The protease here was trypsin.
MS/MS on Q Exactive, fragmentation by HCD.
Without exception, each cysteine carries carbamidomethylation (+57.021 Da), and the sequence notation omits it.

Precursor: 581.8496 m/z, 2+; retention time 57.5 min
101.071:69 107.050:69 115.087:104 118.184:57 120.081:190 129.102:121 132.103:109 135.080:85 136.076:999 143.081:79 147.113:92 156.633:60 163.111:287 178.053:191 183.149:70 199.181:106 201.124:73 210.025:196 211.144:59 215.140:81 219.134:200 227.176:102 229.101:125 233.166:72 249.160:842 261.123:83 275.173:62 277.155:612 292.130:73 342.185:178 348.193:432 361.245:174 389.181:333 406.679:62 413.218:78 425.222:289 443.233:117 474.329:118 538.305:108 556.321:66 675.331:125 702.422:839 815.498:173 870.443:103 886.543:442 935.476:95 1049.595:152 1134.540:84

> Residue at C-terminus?
K (lysine).

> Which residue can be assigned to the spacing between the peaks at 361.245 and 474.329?
The match is leucine or isoleucine (L/I): gap 113.084, residue mass 113.084.

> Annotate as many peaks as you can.
129.102: y1-H2O
136.076: imm(Y)
147.113: y1
183.149: internal LP-CO
211.144: internal LP
215.140: internal LT
229.101: internal PM
249.160: a2
277.155: b2
342.185: internal LPM
348.193: b3
361.245: y3
443.233: internal PMLT
474.329: y4
702.422: y6
815.498: y7
886.543: y8

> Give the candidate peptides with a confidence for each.
#1 IYALPMLTIK (confidence 99%)

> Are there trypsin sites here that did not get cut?
The peptide contains none.

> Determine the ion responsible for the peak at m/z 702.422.
The ion y6 gives the peak at m/z 702.422; it corresponds to the last 6 residues (PMLTIK), charge 1+.

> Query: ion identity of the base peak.
Assignment for m/z 136.076: imm(Y), i.e. the immonium ion of tyrosine.

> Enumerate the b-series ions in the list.
b2 and b3.